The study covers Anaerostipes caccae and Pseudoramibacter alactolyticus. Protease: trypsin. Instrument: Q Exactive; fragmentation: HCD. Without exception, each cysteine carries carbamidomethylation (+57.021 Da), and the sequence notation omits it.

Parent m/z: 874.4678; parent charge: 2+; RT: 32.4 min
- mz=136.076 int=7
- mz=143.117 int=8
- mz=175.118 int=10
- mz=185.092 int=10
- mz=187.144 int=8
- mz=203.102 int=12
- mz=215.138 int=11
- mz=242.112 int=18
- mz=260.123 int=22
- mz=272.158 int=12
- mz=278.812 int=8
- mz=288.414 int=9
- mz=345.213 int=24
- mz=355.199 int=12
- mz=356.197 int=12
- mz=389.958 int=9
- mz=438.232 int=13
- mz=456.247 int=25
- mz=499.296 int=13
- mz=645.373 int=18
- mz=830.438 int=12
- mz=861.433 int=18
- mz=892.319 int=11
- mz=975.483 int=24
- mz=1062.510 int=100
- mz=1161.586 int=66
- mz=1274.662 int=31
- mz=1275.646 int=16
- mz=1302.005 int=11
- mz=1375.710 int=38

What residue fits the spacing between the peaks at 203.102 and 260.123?
Delta = 57.021; match: glycine (G) (residue mass 57.021).

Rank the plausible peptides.
1. TTGITIVSNSETAGLGAR, probability 99%

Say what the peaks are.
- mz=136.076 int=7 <n/a>
- mz=143.117 int=8 <n/a>
- mz=175.118 int=10 <y1>
- mz=185.092 int=10 <b2-H2O>
- mz=187.144 int=8 <internal-IT-CO>
- mz=203.102 int=12 <b2>
- mz=215.138 int=11 <internal-IT>
- mz=242.112 int=18 <b3-H2O>
- mz=260.123 int=22 <b3>
- mz=272.158 int=12 <internal-TGI>
- mz=278.812 int=8 <n/a>
- mz=288.414 int=9 <n/a>
- mz=345.213 int=24 <n/a>
- mz=355.199 int=12 <b4-H2O>
- mz=356.197 int=12 <n/a>
- mz=389.958 int=9 <n/a>
- mz=438.232 int=13 <n/a>
- mz=456.247 int=25 <b5-H2O>
- mz=499.296 int=13 <n/a>
- mz=645.373 int=18 <y7>
- mz=830.438 int=12 <n/a>
- mz=861.433 int=18 <y9>
- mz=892.319 int=11 <n/a>
- mz=975.483 int=24 <y10>
- mz=1062.510 int=100 <y11>
- mz=1161.586 int=66 <y12>
- mz=1274.662 int=31 <y13>
- mz=1275.646 int=16 <b13>
- mz=1302.005 int=11 <n/a>
- mz=1375.710 int=38 <y14>

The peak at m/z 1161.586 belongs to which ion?
The peak at m/z 1161.586 is the ion y12, which here means the last 12 residues (VSNSETAGLGAR), charge 1+.

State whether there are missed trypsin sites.
Count: 0.